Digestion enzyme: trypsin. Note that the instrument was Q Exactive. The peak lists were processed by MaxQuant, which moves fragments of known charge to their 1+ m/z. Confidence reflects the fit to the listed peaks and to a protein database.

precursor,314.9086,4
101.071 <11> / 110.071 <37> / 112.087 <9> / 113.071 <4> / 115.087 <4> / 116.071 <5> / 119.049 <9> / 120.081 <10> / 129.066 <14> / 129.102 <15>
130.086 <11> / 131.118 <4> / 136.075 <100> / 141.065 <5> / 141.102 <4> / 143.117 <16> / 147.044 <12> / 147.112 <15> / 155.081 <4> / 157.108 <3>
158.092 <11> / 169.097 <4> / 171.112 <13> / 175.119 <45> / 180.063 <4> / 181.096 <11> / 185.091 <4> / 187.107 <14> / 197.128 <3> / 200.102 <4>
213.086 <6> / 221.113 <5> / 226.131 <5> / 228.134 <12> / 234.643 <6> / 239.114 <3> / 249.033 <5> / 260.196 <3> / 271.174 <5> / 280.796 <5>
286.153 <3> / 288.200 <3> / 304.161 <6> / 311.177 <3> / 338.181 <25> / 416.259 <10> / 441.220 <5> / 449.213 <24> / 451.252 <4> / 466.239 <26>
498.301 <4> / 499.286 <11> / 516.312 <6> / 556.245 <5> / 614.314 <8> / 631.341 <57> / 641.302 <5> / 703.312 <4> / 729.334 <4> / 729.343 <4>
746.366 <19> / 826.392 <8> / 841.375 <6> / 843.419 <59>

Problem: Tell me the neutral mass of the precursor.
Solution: It is 1255.605 Da, since (m/z − 1.00728) × 4 gives that value.

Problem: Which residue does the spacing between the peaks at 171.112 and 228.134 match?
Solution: The match is glycine (G): gap 57.022, residue mass 57.021.

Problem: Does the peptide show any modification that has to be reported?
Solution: No modifications to list.

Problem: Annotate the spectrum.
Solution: 175.119 = y1 +R, 234.643 = y3^2 +HR, 631.341 = y4 +Y, 746.366 = y5 +D, 843.419 = y6 +P, 171.112 = b2 +VA, 228.134 = b3 +G, 157.108 = y1-H2O, 158.092 = y1-NH3, 451.252 = y3-NH3, 226.131 = y3-NH3^2, 614.314 = y4-NH3, 729.343 = y5-NH3, 826.392 = y6-NH3, 143.117 = a2, 101.071 = int(AG-CO), 129.066 = int(AG), 185.091 = int(DP-CO), 200.102 = int(AGA), 213.086 = int(DP), 110.071 = H immonium, 112.087 = R-NH3 immonium, 136.075 = Y immonium

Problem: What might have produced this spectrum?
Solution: VAGADPDYHRR
Certainty: firm, 99%